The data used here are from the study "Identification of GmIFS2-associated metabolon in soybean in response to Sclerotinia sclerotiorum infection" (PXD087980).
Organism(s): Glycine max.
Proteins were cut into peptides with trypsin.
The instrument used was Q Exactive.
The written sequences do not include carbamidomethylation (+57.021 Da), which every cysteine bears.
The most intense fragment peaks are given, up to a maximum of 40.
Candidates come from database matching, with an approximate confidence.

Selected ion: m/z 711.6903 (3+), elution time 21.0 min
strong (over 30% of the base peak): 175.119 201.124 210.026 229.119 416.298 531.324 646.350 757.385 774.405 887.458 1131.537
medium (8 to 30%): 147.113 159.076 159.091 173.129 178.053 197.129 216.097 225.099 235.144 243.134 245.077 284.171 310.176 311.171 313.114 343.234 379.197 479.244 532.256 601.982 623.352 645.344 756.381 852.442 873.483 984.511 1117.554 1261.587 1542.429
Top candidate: KGMSQLELEDEVQDDLKR (99%)
Mods: none; Elemental formula: C88H149N25O34S; Precursor error: +3.3 ppm; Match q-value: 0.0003; Residues the ladder does not order: K1-Q5, E7-L8, L16-K17
Fragment annotation: [(175.119, "y(1)"), (201.124, "int(EV-CO)"), (216.097, "int(SQ)"), (229.119, "int(EV)"), (243.134, "int(LE)"), (245.077, "int(ED)"), (379.197, "y(6)-NH3²⁺"), (416.298, "y(3)"), (531.324, "y(4)"), (532.256, "b(5)"), (645.344, "b(6)"), (646.350, "y(5)"), (756.381, "b(7)-H2O"), (757.385, "y(6)-NH3"), (774.405, "y(6)"), (873.483, "y(7)"), (887.458, "b(8)"), (984.511, "y(8)-H2O"), (1117.554, "y(9)"), (1131.537, "b(10)")]